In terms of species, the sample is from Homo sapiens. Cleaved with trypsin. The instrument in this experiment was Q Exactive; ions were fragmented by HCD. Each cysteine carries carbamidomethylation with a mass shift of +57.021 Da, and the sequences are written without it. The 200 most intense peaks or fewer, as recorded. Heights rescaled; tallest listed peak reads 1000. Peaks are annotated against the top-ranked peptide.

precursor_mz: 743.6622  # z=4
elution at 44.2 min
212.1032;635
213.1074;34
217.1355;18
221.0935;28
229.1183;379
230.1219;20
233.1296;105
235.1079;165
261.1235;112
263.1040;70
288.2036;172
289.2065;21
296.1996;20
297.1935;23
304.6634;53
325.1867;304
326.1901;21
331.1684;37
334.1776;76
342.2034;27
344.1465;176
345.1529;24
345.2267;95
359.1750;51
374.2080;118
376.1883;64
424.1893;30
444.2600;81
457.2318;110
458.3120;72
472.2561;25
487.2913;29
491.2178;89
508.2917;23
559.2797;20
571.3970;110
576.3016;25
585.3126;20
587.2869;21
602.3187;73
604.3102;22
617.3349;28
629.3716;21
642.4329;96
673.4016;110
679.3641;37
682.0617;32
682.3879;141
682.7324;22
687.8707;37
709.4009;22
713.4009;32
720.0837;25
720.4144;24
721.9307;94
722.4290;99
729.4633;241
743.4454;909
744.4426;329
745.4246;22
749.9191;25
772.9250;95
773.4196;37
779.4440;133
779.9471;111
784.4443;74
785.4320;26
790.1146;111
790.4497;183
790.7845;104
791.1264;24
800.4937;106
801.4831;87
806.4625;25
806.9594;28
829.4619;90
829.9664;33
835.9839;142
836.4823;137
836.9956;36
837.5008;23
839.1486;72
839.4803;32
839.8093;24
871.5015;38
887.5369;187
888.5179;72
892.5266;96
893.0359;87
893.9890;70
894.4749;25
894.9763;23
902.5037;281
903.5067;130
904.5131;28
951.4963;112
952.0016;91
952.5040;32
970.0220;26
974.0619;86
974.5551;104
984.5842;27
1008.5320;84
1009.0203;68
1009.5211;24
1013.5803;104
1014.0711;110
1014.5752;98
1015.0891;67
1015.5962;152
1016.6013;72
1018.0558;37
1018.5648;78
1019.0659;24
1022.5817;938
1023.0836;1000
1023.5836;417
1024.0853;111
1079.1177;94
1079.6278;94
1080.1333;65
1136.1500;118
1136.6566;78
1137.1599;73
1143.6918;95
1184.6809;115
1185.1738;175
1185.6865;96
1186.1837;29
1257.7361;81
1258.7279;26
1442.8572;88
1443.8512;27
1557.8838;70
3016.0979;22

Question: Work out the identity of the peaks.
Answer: y2 288.2036 | y6 673.4016 | y8 902.5037 | y9 1015.5962 | y10 1143.6918 | y11 1257.7361 | y11++ 629.3716 | y13 1442.8572 | y13++ 721.9307 | y14 1557.8838 | y14++ 779.4440 | y15++ 835.9839 | y16++ 892.5266 | y17++ 974.0619 | y18++ 1022.5817 | y18+++ 682.0617 | y19++ 1079.1177 | y20++ 1136.1500 | y21++ 1184.6809 | y21+++ 790.1146 | y22+++ 839.1486 | b2 229.1183 | b3 342.2034 | b4 457.2318 | b5 604.3102 | y7-NH3 784.4443 | y18-H2O++ 1013.5803 | b17-H2O++ 970.0220 | a5 576.3016 | internal PN 212.1032 | internal PY-CO 233.1296 | internal DF-CO 235.1079 | internal PY 261.1235 | internal DF 263.1040 | internal PNL 325.1867 | internal DLD 344.1465 | internal FPN 359.1750 | internal LPY 374.2080 | internal LDF 376.1883 | internal FPNL 472.2561 | internal LPYL 487.2913 | internal DLDF 491.2178 | internal PYLLD 602.3187 | internal PN iso1 213.1074 | b2 iso1 230.1219 | y2 iso1 289.2065 | internal PNL iso1 326.1901 | internal DLD iso1 345.1529 | y13++ iso1 722.4290 | y14++ iso1 779.9471 | y21+++ iso1 790.4497 | y21+++ iso2 790.7845 | y15++ iso1 836.4823 | y22+++ iso1 839.4803 | y22+++ iso2 839.8093 | y16++ iso1 893.0359 | y8 iso1 903.5067 | y8 iso2 904.5131 | y17++ iso1 974.5551 | y9 iso1 1016.6013 | y18++ iso1 1023.0836 | y18++ iso2 1023.5836 | y18++ iso3 1024.0853 | y19++ iso1 1079.6278 | y19++ iso2 1080.1333 | y20++ iso1 1136.6566 | y20++ iso2 1137.1599 | y21++ iso1 1185.1738 | y13 iso1 1443.8512

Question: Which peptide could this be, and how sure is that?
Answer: LDLDFPNLPYLLDGKNKITQSNAILR - near certain, 99%

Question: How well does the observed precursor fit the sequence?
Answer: The computed m/z is 743.6617; the error is therefore +0.6 ppm.

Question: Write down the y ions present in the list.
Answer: y2, y6, y8, y9, y10, y11, y13, y14, y15, y16, y17, y18, y19, y20, y21 and y22.

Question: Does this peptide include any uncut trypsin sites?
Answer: The chain stayed uncut after K15 and K17, which makes 2.

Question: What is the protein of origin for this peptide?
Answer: Glutathione S-transferase Mu 3 (GSTM3, P21266), residues 57 to 82.